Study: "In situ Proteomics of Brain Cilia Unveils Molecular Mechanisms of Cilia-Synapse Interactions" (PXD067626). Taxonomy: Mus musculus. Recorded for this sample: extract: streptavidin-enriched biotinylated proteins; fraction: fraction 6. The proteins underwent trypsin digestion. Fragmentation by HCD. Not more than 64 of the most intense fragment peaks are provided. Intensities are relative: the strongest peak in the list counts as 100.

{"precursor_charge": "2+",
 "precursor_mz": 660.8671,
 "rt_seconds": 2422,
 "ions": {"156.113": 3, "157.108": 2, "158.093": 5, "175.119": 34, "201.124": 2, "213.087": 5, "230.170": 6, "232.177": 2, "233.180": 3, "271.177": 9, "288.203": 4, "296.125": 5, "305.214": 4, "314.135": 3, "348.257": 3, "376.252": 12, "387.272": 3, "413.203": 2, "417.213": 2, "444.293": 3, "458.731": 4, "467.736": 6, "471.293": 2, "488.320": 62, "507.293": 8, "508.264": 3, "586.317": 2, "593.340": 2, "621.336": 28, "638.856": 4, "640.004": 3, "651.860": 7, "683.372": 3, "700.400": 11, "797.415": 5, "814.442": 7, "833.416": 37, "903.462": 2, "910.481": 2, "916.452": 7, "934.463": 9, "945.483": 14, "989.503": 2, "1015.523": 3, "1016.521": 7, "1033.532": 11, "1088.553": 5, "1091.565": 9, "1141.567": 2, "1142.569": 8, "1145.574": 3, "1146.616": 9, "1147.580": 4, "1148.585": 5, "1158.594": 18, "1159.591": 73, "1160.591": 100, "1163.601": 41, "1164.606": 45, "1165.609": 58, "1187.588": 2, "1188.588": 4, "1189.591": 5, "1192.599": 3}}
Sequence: [+304.2071]-AMNPDTVLR
Match confidence: near certain
Mods: a TMTpro tag on the N-terminus
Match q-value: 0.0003
Protein match: 3'(2'),5'-bisphosphate nucleotidase 1 (Bpnt1, Q9Z0S1)
Position in protein: 209-217
Protein's organism: Mus musculus
Assignments: y1 at 175.12, y2 at 288.20, y3 at 387.27, y4 at 488.32, y6 at 700.40, y7 at 814.44, y8 at 945.48, b1 at 376.25, b2 at 507.29, b3 at 621.34, b5 at 833.42, b6 at 934.46, b7 at 1033.53, b8 at 1146.62, y1-H2O at 157.11, y1-NH3 at 158.09, y2-NH3 at 271.18, y4-NH3 at 471.29, y5-NH3 at 586.32, y6-NH3 at 683.37, y7-NH3 at 797.42, b6-H2O at 916.45, b7-H2O at 1015.52, a1 at 348.26, a3 at 593.34, precursor-H2O++ at 651.86, internal-PDT-H2O at 296.13, internal-PDT at 314.14, internal-PDTV at 413.20, whole tag at 305.21